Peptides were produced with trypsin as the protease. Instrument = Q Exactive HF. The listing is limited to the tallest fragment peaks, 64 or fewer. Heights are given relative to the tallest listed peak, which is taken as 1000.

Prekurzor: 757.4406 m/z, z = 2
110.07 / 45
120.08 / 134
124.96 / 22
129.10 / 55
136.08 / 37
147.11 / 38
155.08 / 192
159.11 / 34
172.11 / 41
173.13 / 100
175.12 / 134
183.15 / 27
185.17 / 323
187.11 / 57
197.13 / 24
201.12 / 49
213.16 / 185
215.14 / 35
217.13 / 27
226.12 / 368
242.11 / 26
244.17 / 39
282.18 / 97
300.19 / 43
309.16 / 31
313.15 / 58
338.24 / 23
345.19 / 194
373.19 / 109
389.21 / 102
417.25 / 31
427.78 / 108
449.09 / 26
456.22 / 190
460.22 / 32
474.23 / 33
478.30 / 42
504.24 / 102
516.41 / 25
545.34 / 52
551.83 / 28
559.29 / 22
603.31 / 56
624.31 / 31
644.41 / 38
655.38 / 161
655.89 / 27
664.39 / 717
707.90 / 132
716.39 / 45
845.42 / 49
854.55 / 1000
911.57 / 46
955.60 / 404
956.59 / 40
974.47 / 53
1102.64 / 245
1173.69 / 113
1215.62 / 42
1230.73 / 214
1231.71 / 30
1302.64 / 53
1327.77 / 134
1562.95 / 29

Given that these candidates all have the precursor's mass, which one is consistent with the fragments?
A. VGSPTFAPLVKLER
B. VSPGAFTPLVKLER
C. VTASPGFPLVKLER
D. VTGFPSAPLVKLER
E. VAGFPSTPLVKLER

B, sequence VSPGAFTPLVKLER.

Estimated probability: 99%
Peak identities: y7 854.55, y12²⁺ 664.39, y8 955.60, internal PGA 226.12, y11 1230.73, internal PG 155.08, y12-H2O²⁺ 655.38, immonium F 120.08, y1 175.12, y12 1327.77, y13²⁺ 707.90, y10 1173.69, internal PGAF 373.19, y7²⁺ 427.78, internal SPGA 313.15, b2 187.11, y4 545.34, y8²⁺ 478.30, y5 644.41, a2 159.11, internal PGAFT 474.23, y3 417.25, y9²⁺ 551.83, internal SPG 242.11, b6 559.29
Looks chimeric with: LVSIGAEEIVDGNAK [z=2] - y1 147.11, b2 213.16, b3 300.19, y4 389.21, y5 504.24, y6 603.31, y7 716.39, y12 1215.62